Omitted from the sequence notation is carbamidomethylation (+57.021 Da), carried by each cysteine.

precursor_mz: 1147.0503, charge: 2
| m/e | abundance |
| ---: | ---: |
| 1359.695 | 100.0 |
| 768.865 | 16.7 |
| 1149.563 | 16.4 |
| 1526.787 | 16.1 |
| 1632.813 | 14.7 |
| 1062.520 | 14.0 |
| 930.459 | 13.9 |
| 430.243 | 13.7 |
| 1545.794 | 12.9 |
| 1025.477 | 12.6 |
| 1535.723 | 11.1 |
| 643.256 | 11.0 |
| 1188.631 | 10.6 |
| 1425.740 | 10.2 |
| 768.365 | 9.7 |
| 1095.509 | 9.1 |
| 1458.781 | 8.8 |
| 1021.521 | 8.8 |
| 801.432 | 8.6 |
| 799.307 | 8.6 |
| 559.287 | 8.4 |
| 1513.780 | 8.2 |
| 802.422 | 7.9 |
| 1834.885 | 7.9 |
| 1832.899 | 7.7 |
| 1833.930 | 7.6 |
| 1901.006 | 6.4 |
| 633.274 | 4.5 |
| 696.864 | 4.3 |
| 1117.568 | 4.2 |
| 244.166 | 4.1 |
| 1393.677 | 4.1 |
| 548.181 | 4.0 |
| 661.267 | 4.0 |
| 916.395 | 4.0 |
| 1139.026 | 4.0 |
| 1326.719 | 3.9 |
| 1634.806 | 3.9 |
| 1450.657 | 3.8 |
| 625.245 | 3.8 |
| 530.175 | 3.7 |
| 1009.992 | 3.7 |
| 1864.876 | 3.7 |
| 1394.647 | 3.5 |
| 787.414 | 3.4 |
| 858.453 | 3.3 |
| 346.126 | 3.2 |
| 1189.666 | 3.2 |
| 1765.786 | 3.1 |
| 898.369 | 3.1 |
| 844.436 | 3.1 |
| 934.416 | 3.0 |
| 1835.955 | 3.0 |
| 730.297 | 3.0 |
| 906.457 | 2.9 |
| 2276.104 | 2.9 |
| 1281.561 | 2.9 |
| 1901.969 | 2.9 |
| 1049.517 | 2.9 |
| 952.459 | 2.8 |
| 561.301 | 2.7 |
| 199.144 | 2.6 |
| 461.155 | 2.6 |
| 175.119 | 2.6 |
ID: SEEDSLSSVPISPYKDEPWK (near certain, 99%)
Modifications: none
Elemental formula: C102H153N23O37
Theoretical neutral mass: 2292.0798 Da
Mass error: +2.7 ppm
Matched intensity: 47%
Backbone bonds with an ion: 12 of 19
Source protein: Small ribosomal subunit protein mS40 (MRPS18B, Q9Y676)
Position in protein: 38-57
Neutral mass: 2292.086 Da
Explained peaks: y3 430.243, y4 559.287, y6 802.422, y8 1062.520, y9 1149.563, y11 1359.695, y12 1458.781, y13 1545.794, y14 1632.813, b3 346.126, b4 461.155, b5 548.181, b6 661.267, b9 934.416, b5-H2O 530.175, b6-H2O 643.256, b7-H2O 730.297, b9-H2O 916.395, a6 633.274

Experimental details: Taxon: Homo sapiens. Experimental condition: run type: fraction series; strain: Hep3B; material: cells; health: hepatocellular carcinoma; method: Q Exactive, data-dependent LC-MS/MS; fraction: fraction 1. The experiment used HCD for fragmentation.